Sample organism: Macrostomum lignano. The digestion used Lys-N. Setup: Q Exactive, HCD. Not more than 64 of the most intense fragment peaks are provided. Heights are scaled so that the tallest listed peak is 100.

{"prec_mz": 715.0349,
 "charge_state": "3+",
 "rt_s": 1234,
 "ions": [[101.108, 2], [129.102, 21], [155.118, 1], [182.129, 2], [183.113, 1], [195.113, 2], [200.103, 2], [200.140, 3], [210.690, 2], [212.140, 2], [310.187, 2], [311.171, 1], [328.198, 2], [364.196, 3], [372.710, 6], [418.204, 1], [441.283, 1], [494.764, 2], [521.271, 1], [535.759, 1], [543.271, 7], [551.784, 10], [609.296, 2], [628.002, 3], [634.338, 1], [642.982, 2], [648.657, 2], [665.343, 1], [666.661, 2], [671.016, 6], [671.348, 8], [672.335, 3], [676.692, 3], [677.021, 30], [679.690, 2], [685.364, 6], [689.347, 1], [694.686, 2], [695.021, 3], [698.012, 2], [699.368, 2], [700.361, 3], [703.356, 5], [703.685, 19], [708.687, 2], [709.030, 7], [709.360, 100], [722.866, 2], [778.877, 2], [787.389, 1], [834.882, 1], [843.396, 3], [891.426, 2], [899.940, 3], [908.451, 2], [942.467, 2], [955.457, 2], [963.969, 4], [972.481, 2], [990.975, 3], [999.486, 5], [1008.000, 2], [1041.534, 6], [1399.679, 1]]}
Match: KAQLEEARDQTEAVRREN 99%
Mods: none
Chemical formula: C86H147N31O33
Calculated mass: 2142.0778 Da
Matched intensity: 59%
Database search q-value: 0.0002
Observed mass: 2142.083 Da
Fragment matches: {"101.108": "a1+", "182.129": "b2-H2O+", "183.113": "b2-NH3+", "200.103": "AQ internal", "200.140": "b2+", "212.140": "b4-H2O++", "310.187": "b3-H2O+", "311.171": "b3-NH3+", "328.198": "b3+", "364.196": "y6-NH3++", "372.710": "y6++", "418.204": "y3+", "441.283": "b4+", "521.271": "b9++", "543.271": "y9-NH3++", "551.784": "y9++", "609.296": "y10++", "648.657": "y16+++", "672.335": "y17+++", "699.368": "b6+", "709.030": "p-H2O+++", "709.360": "p-NH3+++", "722.866": "y12++", "778.877": "y13-NH3++", "787.389": "y13++", "843.396": "y14-NH3++", "899.940": "y15-NH3++", "908.451": "y15++", "963.969": "y16-NH3++", "972.481": "y16++", "999.486": "y17-NH3++", "1008.000": "y17++", "1041.534": "b9+", "1399.679": "b12+"}